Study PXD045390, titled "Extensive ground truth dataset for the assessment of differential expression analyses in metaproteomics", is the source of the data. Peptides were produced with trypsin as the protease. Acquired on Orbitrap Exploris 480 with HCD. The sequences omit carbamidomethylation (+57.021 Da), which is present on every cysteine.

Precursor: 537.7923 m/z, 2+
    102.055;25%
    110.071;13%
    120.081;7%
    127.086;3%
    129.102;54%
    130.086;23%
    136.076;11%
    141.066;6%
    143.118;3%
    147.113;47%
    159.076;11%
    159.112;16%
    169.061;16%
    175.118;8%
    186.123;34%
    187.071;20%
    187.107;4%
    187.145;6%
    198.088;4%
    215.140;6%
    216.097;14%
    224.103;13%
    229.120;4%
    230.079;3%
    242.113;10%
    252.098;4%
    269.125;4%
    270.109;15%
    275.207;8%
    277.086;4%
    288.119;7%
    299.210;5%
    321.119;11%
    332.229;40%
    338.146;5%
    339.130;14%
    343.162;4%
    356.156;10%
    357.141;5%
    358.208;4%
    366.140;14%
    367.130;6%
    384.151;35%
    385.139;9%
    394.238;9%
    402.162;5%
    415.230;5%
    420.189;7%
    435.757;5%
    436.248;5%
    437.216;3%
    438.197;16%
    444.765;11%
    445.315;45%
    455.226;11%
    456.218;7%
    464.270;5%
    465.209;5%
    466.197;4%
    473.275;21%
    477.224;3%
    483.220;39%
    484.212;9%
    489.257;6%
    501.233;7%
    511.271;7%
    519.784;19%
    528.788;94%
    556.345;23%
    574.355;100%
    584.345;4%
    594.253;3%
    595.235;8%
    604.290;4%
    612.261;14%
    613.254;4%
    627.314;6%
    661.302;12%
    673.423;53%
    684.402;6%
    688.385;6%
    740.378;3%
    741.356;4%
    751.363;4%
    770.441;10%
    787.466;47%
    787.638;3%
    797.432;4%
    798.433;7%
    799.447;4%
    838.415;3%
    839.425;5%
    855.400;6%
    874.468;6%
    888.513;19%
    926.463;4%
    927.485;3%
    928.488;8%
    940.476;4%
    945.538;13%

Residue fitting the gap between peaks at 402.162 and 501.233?
The separation is 99.071, consistent with valine (V) at residue mass 99.068.

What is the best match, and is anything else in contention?
EGTNVELGKK (99%)

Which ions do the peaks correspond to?
  102.055 a1
  129.102 y1-H2O
  130.086 y1-NH3
  147.113 y1
  159.076 a2
  169.061 b2-H2O
  186.123 internal-GK
  187.071 b2
  198.088 internal-TN-H2O
  216.097 internal-TN
  229.120 internal-VE
  270.109 b3-H2O
  275.207 y2
  288.119 b3
  299.210 internal-LGK
  332.229 y3
  343.162 internal-NVE
  384.151 b4-H2O
  385.139 b4-NH3
  394.238 y7 2+
  402.162 b4
  435.757 y8-H2O 2+
  436.248 y8-NH3 2+
  444.765 y8 2+
  445.315 y4
  464.270 y9-H2O 2+
  473.275 y9 2+
  483.220 b5-H2O
  501.233 b5
  528.788 precursor-H2O 2+
  556.345 y5-H2O
  574.355 y5
  612.261 b6-H2O
  673.423 y6
  770.441 y7-NH3
  787.466 y7
  888.513 y8
  945.538 y9

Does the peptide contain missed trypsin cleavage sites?
Number missed: 1, directly after K9.